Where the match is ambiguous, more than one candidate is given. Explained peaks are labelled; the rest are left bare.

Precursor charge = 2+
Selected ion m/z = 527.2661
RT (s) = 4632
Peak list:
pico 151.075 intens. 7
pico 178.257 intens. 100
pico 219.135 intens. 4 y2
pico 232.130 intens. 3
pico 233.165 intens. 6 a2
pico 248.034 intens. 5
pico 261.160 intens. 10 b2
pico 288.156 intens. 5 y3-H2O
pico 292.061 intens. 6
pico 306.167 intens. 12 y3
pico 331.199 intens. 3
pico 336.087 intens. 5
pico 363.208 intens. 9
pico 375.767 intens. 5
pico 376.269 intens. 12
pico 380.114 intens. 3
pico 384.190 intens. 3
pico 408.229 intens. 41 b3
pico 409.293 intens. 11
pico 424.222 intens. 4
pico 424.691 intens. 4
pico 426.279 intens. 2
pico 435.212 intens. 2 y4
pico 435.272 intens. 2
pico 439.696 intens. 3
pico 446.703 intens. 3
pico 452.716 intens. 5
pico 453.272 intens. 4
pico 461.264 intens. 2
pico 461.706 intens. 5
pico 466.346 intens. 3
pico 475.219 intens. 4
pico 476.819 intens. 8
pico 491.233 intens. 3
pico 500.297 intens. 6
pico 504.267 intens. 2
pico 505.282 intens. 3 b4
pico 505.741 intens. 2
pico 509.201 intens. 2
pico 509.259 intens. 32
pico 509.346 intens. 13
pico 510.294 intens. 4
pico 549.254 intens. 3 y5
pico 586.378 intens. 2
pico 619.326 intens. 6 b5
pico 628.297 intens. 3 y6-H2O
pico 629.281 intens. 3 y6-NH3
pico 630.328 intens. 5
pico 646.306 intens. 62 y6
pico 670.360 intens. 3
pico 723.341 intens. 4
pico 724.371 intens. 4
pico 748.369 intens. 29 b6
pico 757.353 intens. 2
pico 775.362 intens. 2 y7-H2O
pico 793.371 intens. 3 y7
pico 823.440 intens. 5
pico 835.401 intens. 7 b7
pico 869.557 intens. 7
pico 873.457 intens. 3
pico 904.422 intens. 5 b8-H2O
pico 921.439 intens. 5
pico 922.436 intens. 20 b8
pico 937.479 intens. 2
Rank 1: FLFPNESSL
Confidence in the match: very high
Monoisotopic mass: 1052.5179 Da
Error: -0.2 ppm
Intensity explained: 41%
Source protein: Cadherin-like and PC-esterase domain-containing protein 1 (CPED1, A4D0V7)
Residues: 409-417
Organism: Homo sapiens
Order not fixed by the main ion series: F1-L2

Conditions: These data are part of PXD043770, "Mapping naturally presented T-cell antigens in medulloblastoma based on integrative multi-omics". The sample was sourced from Homo sapiens. Conditions of this sample: material: brain tumor tissue; clinical group: medulloblastoma; extract: HLA class I immunoprecipitation (W6/32). Take into account that no protease digestion was applied to these peptides. Fragment spectra were generated by CID and measured on Orbitrap Fusion Lumos.